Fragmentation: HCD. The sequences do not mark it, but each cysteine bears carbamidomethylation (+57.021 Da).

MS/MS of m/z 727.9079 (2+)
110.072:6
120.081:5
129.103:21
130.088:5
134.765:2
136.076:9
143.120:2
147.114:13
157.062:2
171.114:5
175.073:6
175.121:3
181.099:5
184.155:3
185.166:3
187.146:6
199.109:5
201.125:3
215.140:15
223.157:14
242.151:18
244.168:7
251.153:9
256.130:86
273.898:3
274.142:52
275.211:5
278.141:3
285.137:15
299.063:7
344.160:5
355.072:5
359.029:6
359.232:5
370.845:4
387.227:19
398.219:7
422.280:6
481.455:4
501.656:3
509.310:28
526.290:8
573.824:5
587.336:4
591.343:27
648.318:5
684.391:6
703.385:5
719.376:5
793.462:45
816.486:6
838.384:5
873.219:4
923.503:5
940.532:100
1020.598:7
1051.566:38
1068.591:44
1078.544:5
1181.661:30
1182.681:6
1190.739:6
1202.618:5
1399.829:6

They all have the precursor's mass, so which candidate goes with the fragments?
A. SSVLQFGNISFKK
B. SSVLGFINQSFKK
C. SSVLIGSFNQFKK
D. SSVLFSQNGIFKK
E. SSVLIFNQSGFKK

Option A, SSVLQFGNISFKK. Matched b and y ions: 13 for A, 11 for B, 10 for C, 10 for D and 10 for E.

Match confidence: secure, 99%
Fragment matches: [(120.081, "immonium F"), (129.103, "y1-H2O"), (130.088, "y1-NH3"), (147.114, "y1"), (157.062, "b2-H2O"), (175.073, "b2"), (201.125, "internal-IS"), (242.151, "internal-LQ"), (256.130, "b3-H2O"), (274.142, "b3"), (275.211, "y2"), (359.232, "a4"), (387.227, "b4"), (422.280, "y3"), (509.310, "y4"), (526.290, "y9-NH3++"), (591.343, "y10++"), (684.391, "y12++"), (719.376, "b7"), (793.462, "y7"), (923.503, "y8-NH3"), (940.532, "y8"), (1051.566, "y9-NH3"), (1068.591, "y9")]